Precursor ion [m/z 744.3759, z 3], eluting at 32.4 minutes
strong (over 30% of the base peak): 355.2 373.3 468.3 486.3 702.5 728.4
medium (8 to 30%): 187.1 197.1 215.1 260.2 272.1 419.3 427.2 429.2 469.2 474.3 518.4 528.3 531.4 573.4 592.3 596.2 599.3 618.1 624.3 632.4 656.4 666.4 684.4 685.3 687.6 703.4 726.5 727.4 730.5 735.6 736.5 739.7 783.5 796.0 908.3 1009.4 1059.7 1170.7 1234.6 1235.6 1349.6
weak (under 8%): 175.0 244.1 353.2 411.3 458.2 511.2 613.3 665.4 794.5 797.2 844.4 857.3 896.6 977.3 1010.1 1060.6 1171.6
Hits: {"ITANQLIKDPDNNEM(+15.99)VMIR": "98%"}
Theoretical neutral mass: 2230.1086 Da; Error: -1.2 ppm; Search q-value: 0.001; Precursor neutral mass: 2230.106 Da
Peak labels: 175.0 is y1 | 419.3 is y3 | 518.4 is y4 | 665.4 is y5 | 794.5 is y6 | 908.3 is y7 | 1234.6 is y10 | 618.1 is y10^2 | 1349.6 is y11 | 739.7 is y12^2 | 796.0 is y13^2 | 1009.4 is y17^2 | 1059.7 is y18^2 | 215.1 is b2 | 528.3 is b5 | 857.3 is b15^2 | 666.4 is y11-18^2 | 730.5 is y12-18^2 | 197.1 is b2-18 | 511.2 is b5-17 | 624.3 is b6-17 | 187.1 is a2 | 613.3 is a6 | 726.5 is a7 | 1235.6 is y10 iso1

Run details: Conditions of this sample: organism: enrichment culture (Acetobacterium wieringae and Comamonas sp.); material: cells; medium: H2/bicarbonate minimal medium; treatment: no isoprene; time: 10 days. Peptides were produced with trypsin as the protease. Spectra were acquired by HCD fragmentation; the instrument was Orbitrap Fusion Lumos. Fragment tolerance: 0.5 m/z.